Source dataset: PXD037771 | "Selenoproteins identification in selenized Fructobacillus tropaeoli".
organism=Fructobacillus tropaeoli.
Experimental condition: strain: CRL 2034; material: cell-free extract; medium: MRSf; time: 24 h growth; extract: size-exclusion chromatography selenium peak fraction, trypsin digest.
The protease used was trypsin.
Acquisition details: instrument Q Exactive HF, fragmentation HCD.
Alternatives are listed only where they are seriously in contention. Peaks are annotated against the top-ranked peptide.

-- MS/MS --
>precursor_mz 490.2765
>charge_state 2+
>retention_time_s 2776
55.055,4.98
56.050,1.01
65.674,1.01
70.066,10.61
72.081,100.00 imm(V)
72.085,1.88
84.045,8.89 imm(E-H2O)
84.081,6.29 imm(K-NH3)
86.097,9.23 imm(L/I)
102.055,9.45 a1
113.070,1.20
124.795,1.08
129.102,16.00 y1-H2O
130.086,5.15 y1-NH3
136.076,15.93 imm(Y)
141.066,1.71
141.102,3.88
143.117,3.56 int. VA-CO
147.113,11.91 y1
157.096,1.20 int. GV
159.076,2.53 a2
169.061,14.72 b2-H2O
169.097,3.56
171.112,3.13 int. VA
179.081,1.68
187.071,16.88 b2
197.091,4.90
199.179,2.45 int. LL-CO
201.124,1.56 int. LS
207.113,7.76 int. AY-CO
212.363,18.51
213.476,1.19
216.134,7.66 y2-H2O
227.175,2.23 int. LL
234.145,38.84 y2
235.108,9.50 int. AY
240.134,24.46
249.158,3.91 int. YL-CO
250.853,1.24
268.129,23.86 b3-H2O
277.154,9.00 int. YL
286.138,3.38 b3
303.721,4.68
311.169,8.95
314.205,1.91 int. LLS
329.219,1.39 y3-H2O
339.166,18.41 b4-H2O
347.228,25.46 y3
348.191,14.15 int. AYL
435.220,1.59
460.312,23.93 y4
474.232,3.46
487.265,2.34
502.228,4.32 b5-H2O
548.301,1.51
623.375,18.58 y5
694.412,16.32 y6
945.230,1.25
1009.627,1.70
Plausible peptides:
  EGVAYLLSK | 0.99
Chemical formula: C45H74N10O14
Precursor error: -0.2 ppm
Share of listed intensity explained: 81%
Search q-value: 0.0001
Precursor neutral mass: 978.538 Da